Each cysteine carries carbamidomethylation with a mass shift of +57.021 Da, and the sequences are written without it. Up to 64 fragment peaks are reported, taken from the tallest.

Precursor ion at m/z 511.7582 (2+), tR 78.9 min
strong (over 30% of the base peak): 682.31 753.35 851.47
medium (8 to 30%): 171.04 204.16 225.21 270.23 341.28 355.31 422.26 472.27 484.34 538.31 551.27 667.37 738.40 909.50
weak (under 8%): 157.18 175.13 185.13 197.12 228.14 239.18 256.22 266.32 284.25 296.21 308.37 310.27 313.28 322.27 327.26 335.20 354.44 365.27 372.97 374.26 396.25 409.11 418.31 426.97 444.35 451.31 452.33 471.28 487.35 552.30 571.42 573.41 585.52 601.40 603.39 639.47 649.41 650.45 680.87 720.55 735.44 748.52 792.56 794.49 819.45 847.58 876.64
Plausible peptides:
  LGVAMESMGK: very high
Modifications: none
Molecular formula: C42H75N11O14S2
Calculated monoisotopic mass: 1021.4936 Da
Precursor error: +8.0 ppm
Explained intensity: 53%
Bonds covered: 8 of 9
Measured neutral mass: 1021.502 Da
What each peak is: y2 (204.16), y3 (335.20), y4 (422.26), y5 (551.27), y6 (682.31), y7 (753.35), y9 (909.50), b2 (171.04), b3 (270.23), b4 (341.28), b5 (472.27), b6 (601.40), b8 (819.45), a4 (313.28), y5 iso1 (552.30)

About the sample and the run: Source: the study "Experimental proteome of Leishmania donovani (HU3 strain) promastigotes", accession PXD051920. The sample was taken from Leishmania donovani. Deep proteome profiling of Leishmania donovani HU3 promastigotes used for proteogenomic re-annotation of the genome, including new protein-coding genes, N-terminal extensions and post-translational modifications. A single cultured sample was digested by different procedures (S-Trap or in-gel, trypsin or chymotrypsin) and analysed by LC-MS/MS; there are no experimental groups. Cleavage enzyme: trypsin. Analysis was carried out on LTQ Orbitrap Velos. Fragment tolerance: 0.5 m/z.